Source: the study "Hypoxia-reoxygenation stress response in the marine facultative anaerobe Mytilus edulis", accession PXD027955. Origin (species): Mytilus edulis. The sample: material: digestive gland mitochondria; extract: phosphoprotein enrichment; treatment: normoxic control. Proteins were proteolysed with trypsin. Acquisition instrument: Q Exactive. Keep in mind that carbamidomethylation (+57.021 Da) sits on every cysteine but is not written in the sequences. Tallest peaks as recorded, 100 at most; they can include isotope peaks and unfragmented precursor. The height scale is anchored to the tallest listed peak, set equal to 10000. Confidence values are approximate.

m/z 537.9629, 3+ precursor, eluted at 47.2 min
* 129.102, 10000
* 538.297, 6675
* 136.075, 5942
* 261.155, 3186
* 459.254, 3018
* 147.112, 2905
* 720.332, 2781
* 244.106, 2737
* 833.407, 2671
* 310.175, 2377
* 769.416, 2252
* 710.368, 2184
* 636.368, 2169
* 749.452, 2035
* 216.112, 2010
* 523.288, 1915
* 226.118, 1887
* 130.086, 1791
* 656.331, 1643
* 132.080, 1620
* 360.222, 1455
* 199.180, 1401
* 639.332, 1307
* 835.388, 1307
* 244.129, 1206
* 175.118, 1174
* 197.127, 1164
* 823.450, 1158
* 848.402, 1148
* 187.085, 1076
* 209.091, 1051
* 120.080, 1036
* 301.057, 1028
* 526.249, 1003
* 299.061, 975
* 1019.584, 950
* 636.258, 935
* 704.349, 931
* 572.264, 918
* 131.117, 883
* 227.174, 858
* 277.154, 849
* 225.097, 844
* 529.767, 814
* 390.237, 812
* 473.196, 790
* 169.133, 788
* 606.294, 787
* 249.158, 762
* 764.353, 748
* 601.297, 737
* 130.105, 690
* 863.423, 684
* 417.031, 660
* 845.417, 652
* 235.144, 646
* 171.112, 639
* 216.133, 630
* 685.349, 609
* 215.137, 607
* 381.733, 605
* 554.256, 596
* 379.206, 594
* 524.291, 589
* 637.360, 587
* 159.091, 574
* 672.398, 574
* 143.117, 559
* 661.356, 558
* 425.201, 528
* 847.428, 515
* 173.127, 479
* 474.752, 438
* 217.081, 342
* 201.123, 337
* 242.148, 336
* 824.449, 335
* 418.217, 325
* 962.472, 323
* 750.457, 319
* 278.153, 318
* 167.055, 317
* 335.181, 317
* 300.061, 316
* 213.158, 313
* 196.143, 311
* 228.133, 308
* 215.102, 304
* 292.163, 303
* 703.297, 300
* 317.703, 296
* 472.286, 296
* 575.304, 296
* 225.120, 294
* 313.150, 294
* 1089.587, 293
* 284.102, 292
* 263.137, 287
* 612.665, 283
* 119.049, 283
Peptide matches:
1. YKDNDKVILYVNK (99%)
Monoisotopic mass: 1610.8668 Da | Precursor error: +0.0 ppm | Share of listed intensity explained: 37% | Residues the ladder does not order: Y1-K2, D3-D5
Assignments: 147.112 y1, 261.155 y2, 360.222 y3, 523.288 y4, 636.368 y5, 749.452 y6, 292.163 b2, 636.258 b5, 764.353 b6, 863.423 b7, 1089.587 b9, 129.102 y1-H2O, 130.086 y1-NH3, 244.129 y2-NH3, 310.175 y5-NH3²⁺, 845.417 b7-H2O, 390.237 int(ILY), 473.196 int(KDND), 136.075 immonium Y, 130.105 y1-H2O iso1, 524.291 y4 iso1, 750.457 y6 iso1